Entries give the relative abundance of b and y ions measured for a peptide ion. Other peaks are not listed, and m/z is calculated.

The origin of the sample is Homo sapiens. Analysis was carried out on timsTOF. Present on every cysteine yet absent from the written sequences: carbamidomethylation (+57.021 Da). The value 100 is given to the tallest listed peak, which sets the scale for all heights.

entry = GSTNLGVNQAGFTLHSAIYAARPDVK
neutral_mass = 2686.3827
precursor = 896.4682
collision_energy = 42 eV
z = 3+
No.  Product m/z  RA  label
1  246.108  47  b3
2  360.151  59  b4
3  473.235  6  b5
4  516.795  78  y9++
5  530.257  6  b6
6  595.830  33  y11++
7  614.362  58  y5
8  629.325  47  b7
9  743.368  32  b8
10  756.436  32  y7
11  771.425  100  y14++
12  871.427  43  b9
13  873.470  75  y16++
14  908.989  48  y17++
15  919.500  53  y8
16  942.464  22  b10
17  973.018  53  y18++
18  1030.040  73  y19++
19  1032.584  36  y9
20  1079.574  29  y20++
21  1103.621  6  y10
22  1108.085  50  y21++
23  1115.572  12  b22++
24  1164.627  39  y22++
25  1190.653  29  y11
26  1221.648  67  y23++
27  1271.146  34  b25++
28  1541.844  6  y14

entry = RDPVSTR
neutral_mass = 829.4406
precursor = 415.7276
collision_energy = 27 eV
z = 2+
No.  Product m/z  RA  label
1  272.135  32  b2
2  276.167  37  y2
3  363.199  39  y3
4  369.188  30  b3
5  462.267  26  y4
6  468.257  15  b4
7  555.289  44  b5
8  559.320  100  y5
9  656.336  34  b6
10  674.347  37  y6

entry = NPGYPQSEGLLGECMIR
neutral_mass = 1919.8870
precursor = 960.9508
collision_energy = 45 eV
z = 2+
No.  Product m/z  RA  label
1  269.124  54  b3
2  432.188  41  b4
3  529.241  13  b5
4  579.274  26  y4
5  657.299  55  b6
6  708.317  52  y5
7  744.331  12  b7
8  765.338  25  y6
9  878.422  36  y7
10  991.506  11  y8
11  1048.528  100  y9
12  1177.570  59  y10
13  1264.602  18  y11
14  1489.714  34  y13

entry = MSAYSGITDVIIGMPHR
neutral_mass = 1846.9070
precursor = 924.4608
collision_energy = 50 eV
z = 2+
No.  Product m/z  RA  label
1  290.117  100  b3
2  409.231  98  y3
3  453.180  28  b4
4  540.271  60  y4
5  597.293  52  y5
6  710.377  60  y6
7  823.461  66  y7
8  922.529  39  y8
9  1025.461  42  b10
10  1138.604  52  y10
11  1395.741  12  y13

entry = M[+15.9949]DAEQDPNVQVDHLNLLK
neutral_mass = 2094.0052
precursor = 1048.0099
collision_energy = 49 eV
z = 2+
No.  Product m/z  RA  label
1  263.070  63  b2
2  463.149  71  b4
3  600.408  34  y5
4  706.235  60  b6
5  737.467  55  y6
6  917.331  100  b8
7  951.562  34  y8
8  1016.399  69  b9
9  1389.785  11  y12

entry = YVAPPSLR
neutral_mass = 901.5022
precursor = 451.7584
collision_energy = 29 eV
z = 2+
No.  Product m/z  RA  label
1  263.139  16  b2
2  334.176  18  b3
3  375.235  49  y3
4  472.288  79  y4
5  569.341  48  y5
6  640.378  100  y6
7  739.446  30  y7

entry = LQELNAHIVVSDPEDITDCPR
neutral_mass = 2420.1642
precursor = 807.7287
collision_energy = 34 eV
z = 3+
No.  Product m/z  RA  label
1  272.172  30  y2
2  371.193  18  b3
3  460.253  41  b8++
4  509.788  72  b9++
5  547.229  32  y4
6  551.745  85  y9++
7  559.322  57  b10++
8  598.320  39  b5
9  602.838  50  b11++
10  609.259  100  y10++
11  648.277  66  y5
12  652.775  40  y11++
13  660.351  53  b12++
14  669.357  30  b6
15  702.309  65  y12++
16  708.878  38  b13++
17  761.361  26  y6
18  773.399  50  b14++
19  806.416  16  b7
20  808.385  47  y14++
21  830.912  29  b15++
22  876.388  32  y7
23  876.915  44  y15++
24  887.455  63  b16++
25  919.500  62  b8
26  937.978  39  b17++
27  969.455  51  y17++
28  1005.431  38  y8
29  1018.568  7  b9
30  1025.997  21  y18++
31  1090.518  35  y19++
32  1102.483  59  y9
33  1117.636  6  b10
34  1154.547  46  y20++
35  1204.668  12  b11
36  1217.510  88  y10
37  1304.542  48  y11
38  1319.695  13  b12

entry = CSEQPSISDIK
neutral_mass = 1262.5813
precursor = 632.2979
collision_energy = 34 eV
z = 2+
No.  Product m/z  RA  label
1  377.113  41  b3
2  505.171  60  b4
3  575.340  90  y5
4  759.425  100  y7
5  887.483  37  y8
6  1016.526  80  y9
7  1103.558  69  y10

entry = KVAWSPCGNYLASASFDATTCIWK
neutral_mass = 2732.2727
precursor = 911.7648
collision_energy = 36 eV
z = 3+
No.  Product m/z  RA  label
1  333.192  70  y2
2  485.287  100  b4
3  582.269  88  b10++
4  606.307  59  y4
5  614.787  62  y10++
6  638.811  95  b11++
7  674.329  25  b12++
8  707.354  62  y5
9  717.845  83  b13++
10  729.340  40  y13++
11  808.402  40  y6
12  879.439  32  y7
13  994.466  91  y8
14  1000.467  29  b9
15  1125.004  65  y20++
16  1141.535  50  y9
17  1163.530  40  b10
18  1228.567  68  y10
19  1276.614  47  b11
20  1347.651  48  b12
21  1457.673  10  y13
22  1505.721  46  b14